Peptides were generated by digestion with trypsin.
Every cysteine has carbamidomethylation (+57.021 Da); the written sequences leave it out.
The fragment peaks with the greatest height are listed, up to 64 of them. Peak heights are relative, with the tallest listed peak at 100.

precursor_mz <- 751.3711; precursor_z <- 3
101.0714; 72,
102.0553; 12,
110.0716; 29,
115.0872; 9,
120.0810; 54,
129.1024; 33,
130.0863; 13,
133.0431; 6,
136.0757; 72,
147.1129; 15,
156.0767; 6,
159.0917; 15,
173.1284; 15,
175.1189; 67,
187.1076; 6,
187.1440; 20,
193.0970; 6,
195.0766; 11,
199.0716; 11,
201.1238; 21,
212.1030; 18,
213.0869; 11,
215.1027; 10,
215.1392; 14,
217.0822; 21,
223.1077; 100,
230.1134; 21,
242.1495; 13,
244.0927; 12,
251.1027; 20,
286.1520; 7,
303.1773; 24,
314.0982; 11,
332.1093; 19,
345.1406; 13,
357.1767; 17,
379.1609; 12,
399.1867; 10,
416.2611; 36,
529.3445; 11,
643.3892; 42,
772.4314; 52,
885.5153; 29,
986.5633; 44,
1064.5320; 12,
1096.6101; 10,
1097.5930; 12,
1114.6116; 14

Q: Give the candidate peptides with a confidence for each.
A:
* SYQTDVDTDLQTLENILQR 0.99

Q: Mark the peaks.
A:
| m/z | ion |
|---|---|
| 101.0714 | Q immonium |
| 102.0553 | E immonium |
| 136.0757 | Y immonium |
| 175.1189 | y(1) |
| 187.1076 | internal-DV-CO |
| 187.1440 | internal-TL-CO |
| 199.0716 | internal-TD-H2O |
| 212.1030 | internal-QT-H2O |
| 215.1027 | internal-DV |
| 215.1392 | internal-TL |
| 217.0822 | internal-TD |
| 223.1077 | a(2) |
| 230.1134 | internal-QT |
| 242.1495 | internal-LQ |
| 244.0927 | internal-EN |
| 251.1027 | b(2) |
| 286.1520 | y(2)-NH3 |
| 303.1773 | y(2) |
| 314.0982 | internal-DTD-H2O |
| 332.1093 | internal-DTD |
| 345.1406 | internal-QTD |
| 357.1767 | internal-DLQ |
| 379.1609 | b(3) |
| 416.2611 | y(3) |
| 529.3445 | y(4) |
| 643.3892 | y(5) |
| 772.4314 | y(6) |
| 885.5153 | y(7) |
| 986.5633 | y(8) |
| 1096.6101 | y(9)-H2O |
| 1097.5930 | y(9)-NH3 |
| 1114.6116 | y(9) |

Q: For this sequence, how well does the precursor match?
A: Error -2.4 ppm vs. calculated m/z 751.3729.